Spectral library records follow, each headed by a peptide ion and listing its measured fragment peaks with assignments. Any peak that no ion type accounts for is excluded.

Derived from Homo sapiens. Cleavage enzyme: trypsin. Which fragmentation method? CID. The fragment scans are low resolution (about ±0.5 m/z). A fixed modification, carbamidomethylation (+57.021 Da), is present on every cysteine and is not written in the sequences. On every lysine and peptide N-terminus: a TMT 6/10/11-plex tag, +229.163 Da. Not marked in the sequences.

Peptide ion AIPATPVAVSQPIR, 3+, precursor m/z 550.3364
175.17 7 y1
385.29 47 y3
390.70 8 b6^2
414.29 6 b2
440.49 34 b7^2
475.94 99 b8^2
484.01 96 y9^2
513.29 28 y4
516.28 7 b9-18^2
525.54 100 b9^2
534.44 9 y10^2
544.41 13 parent-18^3
559.87 7 b10-18^2
568.97 32 b10^2
582.32 10 b4
600.28 36 y5
601.30 8 y5 13C
632.97 6 b11^2
683.34 52 b5
684.36 16 b5 13C
699.35 29 y6
700.35 9 y6 13C
738.08 21 b13^2
770.36 22 y7
771.40 4 y7 13C
869.45 6 y8
ID confidence: 99%

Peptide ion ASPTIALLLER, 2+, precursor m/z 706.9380
273.23 23 a1
301.20 39 b1
360.18 12 a2
388.26 60 b2
400.20 19 y3-17
417.18 12 y3
530.31 12 y4
568.35 18 b4-18
697.85 71 parent-18^2
699.51 20 b5
770.46 73 b6
771.36 15 b6 13C
883.46 71 b7
884.46 20 b7 13C
996.62 39 b8
997.61 22 b8 13C
1025.58 100 y9
1026.71 47 y9 13C
1109.77 17 b9
1112.67 92 y10
1113.70 42 y10 13C
ID confidence: 99%